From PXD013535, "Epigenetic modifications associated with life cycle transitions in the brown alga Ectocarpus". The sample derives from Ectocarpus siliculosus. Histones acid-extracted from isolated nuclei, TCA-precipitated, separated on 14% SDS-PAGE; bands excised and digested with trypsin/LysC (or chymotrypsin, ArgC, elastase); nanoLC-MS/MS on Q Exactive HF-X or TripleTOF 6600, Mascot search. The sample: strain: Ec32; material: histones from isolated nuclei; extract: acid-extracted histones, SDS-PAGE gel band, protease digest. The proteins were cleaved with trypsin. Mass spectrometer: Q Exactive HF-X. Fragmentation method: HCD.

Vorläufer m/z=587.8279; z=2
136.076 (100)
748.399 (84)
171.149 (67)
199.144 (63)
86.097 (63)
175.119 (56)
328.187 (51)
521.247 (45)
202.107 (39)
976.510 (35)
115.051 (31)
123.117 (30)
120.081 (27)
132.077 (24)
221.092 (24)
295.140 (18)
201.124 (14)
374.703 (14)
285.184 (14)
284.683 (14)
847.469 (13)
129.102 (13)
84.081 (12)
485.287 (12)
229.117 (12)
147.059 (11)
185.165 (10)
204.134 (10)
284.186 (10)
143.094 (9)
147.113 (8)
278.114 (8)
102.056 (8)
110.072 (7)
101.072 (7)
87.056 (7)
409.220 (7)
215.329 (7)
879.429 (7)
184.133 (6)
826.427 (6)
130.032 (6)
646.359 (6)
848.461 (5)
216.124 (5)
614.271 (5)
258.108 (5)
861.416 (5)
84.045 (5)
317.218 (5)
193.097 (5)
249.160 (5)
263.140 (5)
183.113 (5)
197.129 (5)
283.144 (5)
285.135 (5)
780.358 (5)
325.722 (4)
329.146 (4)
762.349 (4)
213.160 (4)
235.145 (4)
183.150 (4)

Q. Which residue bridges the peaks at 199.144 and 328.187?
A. Gap 129.043: glutamate (E), residue mass 129.043.

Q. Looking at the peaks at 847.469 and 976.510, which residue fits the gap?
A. gap=129.041; residue=glutamate (E); residue mass=129.043

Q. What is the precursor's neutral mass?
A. Taking the proton mass 1.00728 off the m/z and then multiplying by 2 gives 1173.641 Da.

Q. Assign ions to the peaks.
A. y1 at 175.119; y3 at 409.220; y6 at 748.399; y6²⁺ at 374.703; y7 at 847.469; y8 at 976.510; b2 at 199.144; b3 at 328.187; a2 at 171.149; int(VP) at 197.129; int(VE-CO) at 201.124; int(VE) at 229.117; immonium E-H2O at 84.045; immonium L/I at 86.097; immonium E at 102.056; immonium F at 120.081

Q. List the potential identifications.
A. VVEVPLESFR
Estimated confidence: 0.98